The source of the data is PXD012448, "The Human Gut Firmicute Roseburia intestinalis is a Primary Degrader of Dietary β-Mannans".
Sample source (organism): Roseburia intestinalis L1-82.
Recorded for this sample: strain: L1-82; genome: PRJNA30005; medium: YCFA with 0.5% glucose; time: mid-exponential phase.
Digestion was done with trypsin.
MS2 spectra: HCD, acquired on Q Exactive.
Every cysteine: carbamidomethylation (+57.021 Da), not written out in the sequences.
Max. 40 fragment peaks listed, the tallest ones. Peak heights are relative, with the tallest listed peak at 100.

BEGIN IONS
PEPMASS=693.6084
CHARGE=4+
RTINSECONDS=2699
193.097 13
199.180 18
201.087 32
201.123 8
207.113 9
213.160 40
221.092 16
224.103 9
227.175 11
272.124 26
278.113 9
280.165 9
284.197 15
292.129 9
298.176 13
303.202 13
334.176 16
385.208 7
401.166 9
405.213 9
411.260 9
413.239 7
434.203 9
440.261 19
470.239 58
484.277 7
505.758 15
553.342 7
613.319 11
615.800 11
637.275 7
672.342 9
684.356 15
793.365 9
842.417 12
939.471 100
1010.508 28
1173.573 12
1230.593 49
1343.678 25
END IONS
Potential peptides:
  VLAEAEAYNGPSLIIGYAPCELHGVK, probability 99%
Mods: only the fixed ones
Chemical formula: C125H195N31O38S
Mass error: +1.6 ppm
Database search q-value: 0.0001
Protein match: Pyruvate:ferredoxin oxidoreductase (nifJ, C7GD83)
Residues: 1062-1087
Protein's organism: Roseburia intestinalis
Observed mass: 2770.404 Da
Order not shown by the fragments: V1-L2, Y8-I14, C20-E21, G24-K26
Fragment ions: 193.097 = internal GY-CO; 199.180 = internal LI-CO; 201.087 = internal AE; 201.123 = internal SL; 213.160 = b2; 221.092 = internal GY; 227.175 = internal LI; 272.124 = internal AEA; 278.113 = internal YN; 280.165 = internal PSL-H2O; 284.197 = b3; 292.129 = internal GYA; 298.176 = internal PSL; 303.202 = y3; 334.176 = internal IGY; 385.208 = internal LAEA; 401.166 = internal AEAE; 405.213 = internal IGYA; 411.260 = internal PSLI; 413.239 = b4; 440.261 = y4; 470.239 = y8++; 484.277 = b5; 505.758 = y9++; 553.342 = y5; 613.319 = b6; 615.800 = y11++; 637.275 = internal PCELH; 672.342 = y12++; 684.356 = b7; 842.417 = y7; 939.471 = y8; 1010.508 = y9; 1173.573 = y10; 1230.593 = y11; 1343.678 = y12